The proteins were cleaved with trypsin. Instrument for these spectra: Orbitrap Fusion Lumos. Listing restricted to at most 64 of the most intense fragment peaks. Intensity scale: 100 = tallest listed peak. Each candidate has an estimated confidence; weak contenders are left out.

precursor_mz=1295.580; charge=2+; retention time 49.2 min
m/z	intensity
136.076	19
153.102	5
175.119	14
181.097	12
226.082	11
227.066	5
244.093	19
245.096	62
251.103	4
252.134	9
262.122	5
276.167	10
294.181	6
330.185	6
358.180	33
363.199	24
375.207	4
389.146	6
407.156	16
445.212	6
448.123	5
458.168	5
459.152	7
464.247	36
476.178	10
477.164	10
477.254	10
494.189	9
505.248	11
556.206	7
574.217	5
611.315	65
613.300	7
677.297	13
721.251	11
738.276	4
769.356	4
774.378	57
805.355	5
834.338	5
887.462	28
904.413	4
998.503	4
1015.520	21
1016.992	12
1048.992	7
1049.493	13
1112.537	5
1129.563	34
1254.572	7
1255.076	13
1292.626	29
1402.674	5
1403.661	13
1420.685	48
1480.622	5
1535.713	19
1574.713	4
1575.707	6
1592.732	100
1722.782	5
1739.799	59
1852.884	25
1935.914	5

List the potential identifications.
QDYSPM(ox)LFGDQYNQLYFTSTR
Posterior probability: 99%

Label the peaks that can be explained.
1592.732 y13, 611.315 y5, 245.096 PM(ox) internal, 1739.799 y14, 774.378 y6, 1420.685 y11, 464.247 y4, 1129.563 y9, 358.180 PM(ox)L internal, 1292.626 y10, 887.462 y7, 1852.884 y15, 363.199 y3, 1015.520 y8, 244.093 b2, 136.076 imm. Y, 1535.713 y12, 407.156 b3, 175.119 y1, 677.297 PM(ox)LFGD internal, 1403.661 y11-17, 1049.493 y17^2+ isotope, 1016.992 y17-64^2+, 226.082 b2-18, 505.248 PM(ox)LF internal, 721.251 b6-17, 276.167 y2, 477.164 b4-17, 476.178 b4-18, 494.189 b4, 1048.992 y17^2+, 445.212 SPM(ox)L internal, 389.146 b3-18, 1575.707 y13-17, 834.338 b7-17, 574.217 b5-17, 227.066 b2-17, 1935.914 y16-64, 1722.782 y14-17, 1112.537 y9-17, 1402.674 y11-18, 251.103 YS internal, 1574.713 y13-18, 738.276 b6, 998.503 y8-17

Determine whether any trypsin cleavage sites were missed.
Missed cleavages: none.

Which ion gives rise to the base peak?
The ion y13 accounts for m/z 1592.732: the last 13 residues (GDQYNQLYFTSTR), charge 1+.

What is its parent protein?
OmpA-like domain-containing protein (CUC04_03535, A0A2G9IFM1), residues 181 to 201; number of other genes with the same peptide: 13.

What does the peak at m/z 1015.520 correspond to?
The ion at m/z 1015.520 is y8, corresponding to the last 8 residues (QLYFTSTR), charge 1+.